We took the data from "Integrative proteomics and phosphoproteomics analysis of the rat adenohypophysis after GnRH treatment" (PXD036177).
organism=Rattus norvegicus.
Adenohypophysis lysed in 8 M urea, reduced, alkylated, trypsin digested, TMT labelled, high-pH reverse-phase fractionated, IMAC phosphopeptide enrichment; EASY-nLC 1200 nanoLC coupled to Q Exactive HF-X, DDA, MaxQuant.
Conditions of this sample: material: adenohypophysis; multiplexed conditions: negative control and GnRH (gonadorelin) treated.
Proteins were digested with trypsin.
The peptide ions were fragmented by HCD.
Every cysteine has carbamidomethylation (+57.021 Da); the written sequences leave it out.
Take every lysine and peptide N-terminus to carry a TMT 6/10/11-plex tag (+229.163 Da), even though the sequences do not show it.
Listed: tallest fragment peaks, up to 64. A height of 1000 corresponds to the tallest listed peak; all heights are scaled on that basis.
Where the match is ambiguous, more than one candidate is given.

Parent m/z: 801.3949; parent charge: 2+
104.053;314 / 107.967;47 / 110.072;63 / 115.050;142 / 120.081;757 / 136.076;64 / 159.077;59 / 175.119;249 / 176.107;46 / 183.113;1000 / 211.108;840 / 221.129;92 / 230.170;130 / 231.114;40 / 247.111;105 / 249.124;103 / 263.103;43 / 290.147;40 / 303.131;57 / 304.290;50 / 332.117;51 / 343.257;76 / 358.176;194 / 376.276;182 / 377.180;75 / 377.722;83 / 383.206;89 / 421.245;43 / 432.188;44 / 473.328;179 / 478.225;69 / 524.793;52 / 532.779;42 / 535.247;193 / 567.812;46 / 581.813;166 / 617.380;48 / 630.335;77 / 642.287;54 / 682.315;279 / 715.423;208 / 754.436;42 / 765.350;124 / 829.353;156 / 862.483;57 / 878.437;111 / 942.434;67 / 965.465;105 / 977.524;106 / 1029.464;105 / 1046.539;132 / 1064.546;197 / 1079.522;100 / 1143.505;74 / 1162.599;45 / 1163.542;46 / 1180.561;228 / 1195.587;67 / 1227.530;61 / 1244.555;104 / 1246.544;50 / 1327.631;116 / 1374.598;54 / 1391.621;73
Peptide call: IVGSEFDSMMSAV
Probability: 99%
Competing matches: none close
Mods: only the fixed ones | Chemical formula: C66[13C]4H113N14[15N]O23S2 | Share of listed intensity explained: 23% | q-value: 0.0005 | Measured neutral mass: 1600.775 Da | Stretches of unproven order: V2-E5, M10-V13
Labelled peaks: imm(M) (104.05) | imm(F) (120.08) | tag ion (230.17) | b1 (343.26) | b5 (715.42) | b6 (862.48) | b7 (977.52) | b8-H2O (1046.54) | b8 (1064.55) | b9 (1195.59)